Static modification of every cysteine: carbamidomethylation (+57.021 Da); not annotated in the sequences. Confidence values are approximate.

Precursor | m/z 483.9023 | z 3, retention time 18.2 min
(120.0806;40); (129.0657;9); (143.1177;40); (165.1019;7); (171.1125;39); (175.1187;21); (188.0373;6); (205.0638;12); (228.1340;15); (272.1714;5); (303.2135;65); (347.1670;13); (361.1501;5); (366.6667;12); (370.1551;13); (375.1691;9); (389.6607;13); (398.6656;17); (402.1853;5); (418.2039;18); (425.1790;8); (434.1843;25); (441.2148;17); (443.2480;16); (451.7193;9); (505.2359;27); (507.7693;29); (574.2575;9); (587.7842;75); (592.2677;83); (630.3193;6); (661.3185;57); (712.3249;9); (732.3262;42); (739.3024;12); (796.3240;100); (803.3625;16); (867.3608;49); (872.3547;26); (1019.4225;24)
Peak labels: 175.1187 -> y(1)+; 303.2135 -> y(2)+; 630.3193 -> y(5)+; 443.2480 -> y(7)++; 507.7693 -> y(8)++; 587.7842 -> y(9)++; 661.3185 -> y(10)++; 441.2148 -> y(10)+++; 129.0657 -> b(2)+; 120.0806 -> imm F
Candidate sequences:
#1 GAFCEVRPDDKR (confidence 0.99)
Modifications: only the fixed ones
Explained intensity: 33%
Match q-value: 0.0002
From protein: Protein O-GlcNAcase (OGA, O60502)
Residues: 875-886
Taxon: Homo sapiens
Precursor neutral mass: 1448.685 Da
Residues whose order the peaks leave open: G1-A2, V6-R7, P8-D10

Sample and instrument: The sample material stems from Homo sapiens. Recorded for this sample: strain: U2OS; material: cells; genotype: overexpression of TMEM55B-GFP; extract: GFP immunoprecipitation, gel bands. The proteins had been digested by trypsin. Mass spectrometer: Orbitrap Fusion Lumos. Fragmentation method: HCD.